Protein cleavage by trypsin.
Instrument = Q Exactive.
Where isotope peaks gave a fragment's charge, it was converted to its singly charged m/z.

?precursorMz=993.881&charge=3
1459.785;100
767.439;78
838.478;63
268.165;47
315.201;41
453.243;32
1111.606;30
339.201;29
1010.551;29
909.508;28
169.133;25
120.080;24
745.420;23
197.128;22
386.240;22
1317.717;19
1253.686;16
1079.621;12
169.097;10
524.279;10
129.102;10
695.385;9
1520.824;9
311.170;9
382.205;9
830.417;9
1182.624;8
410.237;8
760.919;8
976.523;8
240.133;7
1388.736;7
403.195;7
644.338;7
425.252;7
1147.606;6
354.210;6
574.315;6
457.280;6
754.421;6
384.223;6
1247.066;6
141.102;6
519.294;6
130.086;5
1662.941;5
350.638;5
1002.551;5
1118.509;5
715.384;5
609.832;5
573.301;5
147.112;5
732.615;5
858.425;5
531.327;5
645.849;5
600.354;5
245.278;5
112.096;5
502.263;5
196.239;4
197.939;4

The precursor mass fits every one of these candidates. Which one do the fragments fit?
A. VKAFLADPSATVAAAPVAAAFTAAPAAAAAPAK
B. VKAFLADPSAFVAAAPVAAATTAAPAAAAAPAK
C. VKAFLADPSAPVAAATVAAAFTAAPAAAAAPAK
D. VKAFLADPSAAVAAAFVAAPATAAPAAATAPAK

Choose B, VKAFLADPSAFVAAAPVAAATTAAPAAAAAPAK.

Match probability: 99%
Peak labels: 120.080 immonium F; 129.102 y1-H2O; 130.086 y1-NH3; 141.102 b3-H2O^2; 147.112 y1; 169.097 int(AP); 169.133 int(PV-CO); 197.128 int(PV); 240.133 int(AAP); 268.165 int(APV); 311.170 int(AAAP); 315.201 y3; 339.201 int(AAPV); 382.205 int(PAAAA); 384.223 y9^2; 386.240 y4; 403.195 int(PSAF); 410.237 int(PVAAA); 453.243 int(PAAAAA); 457.280 y5; 502.263 int(PSAFV); 573.301 int(PSAFVA); 574.315 b11^2; 745.420 b7; 760.919 y18^2; 767.439 y9; 838.478 y10; 909.508 y11; 976.523 b21-H2O^2; 1010.551 y12; 1111.606 y13; 1147.606 b11; 1182.624 y14; 1253.686 y15; 1317.717 b13; 1388.736 b14; 1459.785 b15; 1520.824 y18; 1662.941 y20